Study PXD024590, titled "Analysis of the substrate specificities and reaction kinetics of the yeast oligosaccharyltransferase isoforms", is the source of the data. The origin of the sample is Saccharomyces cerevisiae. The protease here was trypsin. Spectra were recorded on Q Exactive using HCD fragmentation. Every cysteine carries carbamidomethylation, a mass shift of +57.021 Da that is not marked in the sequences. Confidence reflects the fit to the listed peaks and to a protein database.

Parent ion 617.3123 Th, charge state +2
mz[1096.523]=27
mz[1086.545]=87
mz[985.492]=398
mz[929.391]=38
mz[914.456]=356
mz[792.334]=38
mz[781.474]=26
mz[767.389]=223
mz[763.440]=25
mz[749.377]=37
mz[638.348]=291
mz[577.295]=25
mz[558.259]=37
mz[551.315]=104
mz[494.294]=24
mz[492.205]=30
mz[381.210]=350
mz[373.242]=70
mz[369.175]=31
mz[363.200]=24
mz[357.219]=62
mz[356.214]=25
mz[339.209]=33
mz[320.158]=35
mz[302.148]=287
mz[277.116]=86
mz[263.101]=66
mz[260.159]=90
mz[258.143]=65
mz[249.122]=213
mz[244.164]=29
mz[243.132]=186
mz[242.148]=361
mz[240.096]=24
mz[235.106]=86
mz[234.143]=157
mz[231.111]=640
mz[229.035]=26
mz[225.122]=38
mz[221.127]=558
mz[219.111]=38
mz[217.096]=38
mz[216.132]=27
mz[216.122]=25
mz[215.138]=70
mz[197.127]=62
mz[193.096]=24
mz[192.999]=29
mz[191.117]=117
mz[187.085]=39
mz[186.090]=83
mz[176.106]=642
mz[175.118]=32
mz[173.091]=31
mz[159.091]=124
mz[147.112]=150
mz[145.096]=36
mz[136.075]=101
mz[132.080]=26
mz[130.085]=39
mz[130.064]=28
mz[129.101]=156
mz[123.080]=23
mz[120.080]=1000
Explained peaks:
147.112 y1 +K
234.143 y2 +S
381.210 y3 +F
494.294 y4 +I
551.315 y5 +G
638.348 y6 +S
767.389 y7 +E
914.456 y8 +F
985.492 y9 +A
1086.545 y10 +T
249.122 b2 +FT
320.158 b3 +A
129.101 y1-H2O
130.085 y1-NH3
216.132 y2-H2O
363.200 y3-H2O
749.377 y7-H2O
231.111 b2-H2O
302.148 b3-H2O
221.127 a2
145.096 internal TA-CO
173.091 internal TA
191.117 internal AF-CO
217.096 internal FS-H2O
219.111 internal AF
235.106 internal FS
258.143 internal SGI
277.116 internal FE
120.080 imm(F)
Call: FTAFESGIFSK
Conf.: very strong, 99%
Lower-ranked matches: none close
PTMs: none
Molecular formula: C59H84N12O17
Calculated mass: 1232.6077 Da
Share of listed intensity explained: 69%
Bonds covered: 10 of 10
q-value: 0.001
From protein: Dolichyl-diphosphooligosaccharide--protein glycosyltransferase subunit 1 (OST1, P41543)
Position in protein: 67-77
Observed mass: 1232.610 Da
Order not shown by the fragments: none